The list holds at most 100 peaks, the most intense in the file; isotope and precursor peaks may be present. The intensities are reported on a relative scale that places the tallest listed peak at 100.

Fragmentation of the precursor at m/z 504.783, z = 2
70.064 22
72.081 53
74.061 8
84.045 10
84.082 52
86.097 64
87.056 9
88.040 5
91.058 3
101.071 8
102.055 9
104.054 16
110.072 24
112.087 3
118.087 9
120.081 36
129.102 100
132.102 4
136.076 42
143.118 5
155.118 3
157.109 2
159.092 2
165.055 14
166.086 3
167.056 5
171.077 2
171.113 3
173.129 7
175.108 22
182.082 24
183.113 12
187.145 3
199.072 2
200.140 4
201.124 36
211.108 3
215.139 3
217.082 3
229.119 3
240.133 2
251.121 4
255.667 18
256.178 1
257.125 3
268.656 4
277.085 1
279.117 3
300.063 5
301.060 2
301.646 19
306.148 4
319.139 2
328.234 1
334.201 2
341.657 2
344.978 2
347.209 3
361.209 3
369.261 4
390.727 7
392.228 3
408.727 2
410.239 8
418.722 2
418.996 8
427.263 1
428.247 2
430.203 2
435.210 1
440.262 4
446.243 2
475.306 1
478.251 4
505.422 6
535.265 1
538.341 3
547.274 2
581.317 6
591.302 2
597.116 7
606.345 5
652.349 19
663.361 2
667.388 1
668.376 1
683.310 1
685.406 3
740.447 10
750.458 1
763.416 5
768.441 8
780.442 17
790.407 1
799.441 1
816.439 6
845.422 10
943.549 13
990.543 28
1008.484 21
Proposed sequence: EVKAKFMGV (99%)
Modifications: none | Formula: C46H77N11O12S | Bonds covered: 7 of 8 | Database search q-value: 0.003 | Precursor neutral mass: 1007.551 Da | Residues whose order the peaks leave open: K5-F6
Marked peaks: 72.08 -> imm(V), 84.05 -> imm(E-H2O), 84.08 -> imm(K-NH3), 102.06 -> a_1+, 104.05 -> imm(M), 118.09 -> y_1+, 120.08 -> imm(F), 175.11 -> y_2+, 201.12 -> a_2+, 211.11 -> b_2-H2O+, 229.12 -> b_2+, 306.15 -> y_3+, 328.23 -> int KAK, 347.21 -> int AKF, 390.73 -> y_7++, 408.73 -> b_7-H2O++, 410.24 -> b_4-H2O+, 428.25 -> b_4+, 435.21 -> y_4-H2O+, 440.26 -> y_8++, 446.24 -> b_8++, 475.31 -> int KAKF, 478.25 -> int AKFM, 538.34 -> b_5-H2O+, 581.32 -> y_5+, 652.35 -> y_6+, 685.41 -> b_6-H2O+, 763.42 -> y_7-NH3+, 780.44 -> y_7+, 816.44 -> b_7-H2O+

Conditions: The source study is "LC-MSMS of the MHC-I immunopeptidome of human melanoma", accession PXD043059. Organism: Homo sapiens. Note that the peptides were measured with no protease digestion. Instrument | orbitrap.